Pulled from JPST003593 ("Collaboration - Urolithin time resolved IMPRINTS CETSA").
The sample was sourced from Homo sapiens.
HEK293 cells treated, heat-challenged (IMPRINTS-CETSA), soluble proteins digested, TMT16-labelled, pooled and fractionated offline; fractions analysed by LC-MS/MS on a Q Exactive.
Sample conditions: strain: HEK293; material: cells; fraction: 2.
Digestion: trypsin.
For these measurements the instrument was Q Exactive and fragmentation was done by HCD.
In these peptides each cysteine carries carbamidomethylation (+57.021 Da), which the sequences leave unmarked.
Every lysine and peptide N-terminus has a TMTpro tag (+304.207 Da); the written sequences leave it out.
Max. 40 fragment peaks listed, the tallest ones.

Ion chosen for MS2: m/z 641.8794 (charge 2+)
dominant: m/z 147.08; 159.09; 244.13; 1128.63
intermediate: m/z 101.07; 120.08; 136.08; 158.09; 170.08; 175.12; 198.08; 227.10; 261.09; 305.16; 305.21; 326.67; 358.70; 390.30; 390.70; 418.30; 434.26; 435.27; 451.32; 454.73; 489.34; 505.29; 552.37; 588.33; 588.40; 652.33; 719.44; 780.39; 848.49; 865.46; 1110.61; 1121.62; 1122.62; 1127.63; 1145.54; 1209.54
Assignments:
mz,ion
120.08,imm. F
158.09,y1-NH3
175.12,y1
305.16,y2-NH3
305.21,cleaved tag
390.30,a1
418.30,b1
435.27,y3
489.34,b2
588.40,b3
719.44,b4
848.49,b5
865.46,y7
Peptide: IAVMELFR (prob. 99%)
Modifications: only the fixed ones; Formula: C53[13C]7H100N12[15N]2O14S; Theoretical neutral mass: 1281.7440 Da; Share of listed intensity explained: 22%; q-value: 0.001; Protein: DNA damage-binding protein 1 (DDB1, Q16531); Residues: 61-68; Neutral mass: 1281.744 Da; Order not fixed by the main ion series: L6-F7